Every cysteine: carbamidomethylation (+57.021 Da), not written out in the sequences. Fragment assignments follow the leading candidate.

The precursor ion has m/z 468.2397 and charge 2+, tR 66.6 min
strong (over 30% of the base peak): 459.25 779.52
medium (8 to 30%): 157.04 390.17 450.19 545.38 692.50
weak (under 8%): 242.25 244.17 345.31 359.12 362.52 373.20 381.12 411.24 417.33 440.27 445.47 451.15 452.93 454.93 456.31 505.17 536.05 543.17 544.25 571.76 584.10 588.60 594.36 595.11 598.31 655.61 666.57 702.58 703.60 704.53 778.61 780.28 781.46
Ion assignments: y5 (545.38), y6 (692.50), y7 (779.52), y7^2 (390.17), b2 (157.04), b3 (244.17), b8 (781.46), b4-H2O (373.20), precursor-H2O^2 (459.25)
Possible sequences:
1) GVSFGEGFK(+8) (prob. 0.99)
PTMs: a heavy SILAC label on K9 | Formula: C37[13C]6H62N8[15N]2O13 | Cleavages seen: 4 of 8 | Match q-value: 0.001

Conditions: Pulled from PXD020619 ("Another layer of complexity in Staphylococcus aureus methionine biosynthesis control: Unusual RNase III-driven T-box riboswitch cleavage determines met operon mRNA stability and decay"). Organism of origin: Staphylococcus aureus subsp. aureus str. Newman. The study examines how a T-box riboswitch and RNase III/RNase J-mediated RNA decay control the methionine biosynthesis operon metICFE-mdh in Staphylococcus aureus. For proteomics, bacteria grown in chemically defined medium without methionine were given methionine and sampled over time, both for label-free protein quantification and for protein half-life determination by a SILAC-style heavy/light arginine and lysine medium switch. The proteins underwent trypsin digestion. Spectra were acquired by CID fragmentation. Fragment masses are of low resolution, good to about 0.5 m/z.